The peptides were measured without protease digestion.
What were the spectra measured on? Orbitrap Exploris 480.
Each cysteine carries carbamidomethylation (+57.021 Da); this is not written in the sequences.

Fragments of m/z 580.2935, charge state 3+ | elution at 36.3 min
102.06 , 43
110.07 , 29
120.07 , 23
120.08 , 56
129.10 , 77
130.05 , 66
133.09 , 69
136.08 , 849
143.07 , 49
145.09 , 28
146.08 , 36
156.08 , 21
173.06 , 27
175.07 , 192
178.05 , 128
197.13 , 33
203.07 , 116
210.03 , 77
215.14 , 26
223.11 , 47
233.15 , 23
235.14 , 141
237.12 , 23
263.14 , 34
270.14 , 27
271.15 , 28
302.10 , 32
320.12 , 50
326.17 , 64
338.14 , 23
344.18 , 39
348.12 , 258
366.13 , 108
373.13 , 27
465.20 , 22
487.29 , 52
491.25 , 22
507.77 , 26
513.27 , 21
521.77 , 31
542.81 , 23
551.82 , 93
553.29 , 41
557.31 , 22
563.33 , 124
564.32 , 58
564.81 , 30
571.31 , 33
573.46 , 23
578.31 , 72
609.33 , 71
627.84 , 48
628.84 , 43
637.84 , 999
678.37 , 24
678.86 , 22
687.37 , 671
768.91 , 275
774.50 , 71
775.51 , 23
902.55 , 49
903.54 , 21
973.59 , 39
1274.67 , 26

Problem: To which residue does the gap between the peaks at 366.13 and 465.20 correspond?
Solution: Subtraction gives 99.07, which matches the residue mass of valine (V) (99.07).

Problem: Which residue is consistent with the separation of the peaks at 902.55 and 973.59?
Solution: The spacing of 71.04 matches alanine (A), whose residue mass is 71.04.

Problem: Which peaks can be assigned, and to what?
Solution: y1+ +T (120.07), y2+ +L (233.15), y8+ (902.55), y9+ +A (973.59), y9++ (487.29), y10++ +E (551.82), y11++ +D (609.33), y12+ +G (1274.67), y12++ (637.84), y13++ +V (687.37), y14++ +Y (768.91), b2+ +DS (203.07), b3+ +Y (366.13), b4+ +V (465.20), y1-H2O+ (102.06), y2-H2O+ (215.14), y10-H2O++ (542.81), y12-H2O++ (628.84), y13-H2O++ (678.37), y13-NH3++ (678.86), b3-H2O+ (348.12), a2+ (175.07), a3+ (338.14), int GD (173.06), int YV-CO (235.14), int YV (263.14), int GDE (302.10), int GDEA (373.13), imm(Y) (136.08)

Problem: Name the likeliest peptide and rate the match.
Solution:
* DSYVGDEAQSKRGILT 99%

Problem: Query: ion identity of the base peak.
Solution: The ion y12++ gives the peak at m/z 637.84; it corresponds to the last 12 residues (GDEAQSKRGILT), charge 2+.

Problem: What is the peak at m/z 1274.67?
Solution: m/z 1274.67: y12+, the last 12 residues (GDEAQSKRGILT), charge 1+.

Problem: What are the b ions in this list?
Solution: b2, b3 and b4.

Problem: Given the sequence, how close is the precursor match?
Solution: A theoretical m/z of 580.2917 puts the error at +3.1 ppm.